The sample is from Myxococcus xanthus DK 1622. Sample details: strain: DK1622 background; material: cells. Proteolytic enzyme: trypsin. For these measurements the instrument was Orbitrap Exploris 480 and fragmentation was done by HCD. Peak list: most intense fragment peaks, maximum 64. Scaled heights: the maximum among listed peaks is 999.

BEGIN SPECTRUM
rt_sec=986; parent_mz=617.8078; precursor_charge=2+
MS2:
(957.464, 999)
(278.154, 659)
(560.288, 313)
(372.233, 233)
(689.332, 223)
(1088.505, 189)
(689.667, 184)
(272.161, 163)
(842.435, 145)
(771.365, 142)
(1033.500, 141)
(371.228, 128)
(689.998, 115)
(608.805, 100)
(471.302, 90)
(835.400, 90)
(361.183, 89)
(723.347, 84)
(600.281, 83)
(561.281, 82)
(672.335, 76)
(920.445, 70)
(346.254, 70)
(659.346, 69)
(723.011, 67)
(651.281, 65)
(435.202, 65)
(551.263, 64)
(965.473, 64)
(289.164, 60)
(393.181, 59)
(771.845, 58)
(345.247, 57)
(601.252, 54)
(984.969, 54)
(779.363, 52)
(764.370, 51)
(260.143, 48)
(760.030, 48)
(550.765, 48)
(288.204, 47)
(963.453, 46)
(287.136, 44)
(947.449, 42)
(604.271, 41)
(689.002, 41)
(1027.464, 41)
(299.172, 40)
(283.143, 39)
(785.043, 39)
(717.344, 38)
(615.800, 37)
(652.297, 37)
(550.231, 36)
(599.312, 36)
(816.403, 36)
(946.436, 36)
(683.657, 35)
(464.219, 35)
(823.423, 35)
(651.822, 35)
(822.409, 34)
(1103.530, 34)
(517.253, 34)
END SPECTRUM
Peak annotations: [(278.154, "y2 +MK"), (393.181, "y3 +D"), (464.219, "y4 +A"), (779.363, "y7 +SEV"), (560.288, "y10++ +ALR"), (672.335, "b6"), (842.435, "b8 +VA"), (957.464, "b9 +D"), (1088.505, "b10 +M"), (260.143, "y2-H2O"), (272.161, "a3"), (608.805, "prec-H2O++")]
Putative IDs:
#1 DALRSEVADMK, 99%
PTMs: none; Monoisotopic mass: 1233.6023 Da; Mass error: -1.0 ppm; Intensity explained: 45%; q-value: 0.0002; Source protein: Probable cytosol aminopeptidase (pepA, Q1D2K4); Measured neutral mass: 1233.601 Da; Order not fixed by the main ion series: A2-R4, S5-E6
Likely co-fragmented peptide: LGQTPEGADREPLHQALTDC[Carbamidomethyl]QK (4+, m/z 616.80): b3 299.172, y3 435.202, y4 550.231, y5 651.281, y7 835.400, y8 963.453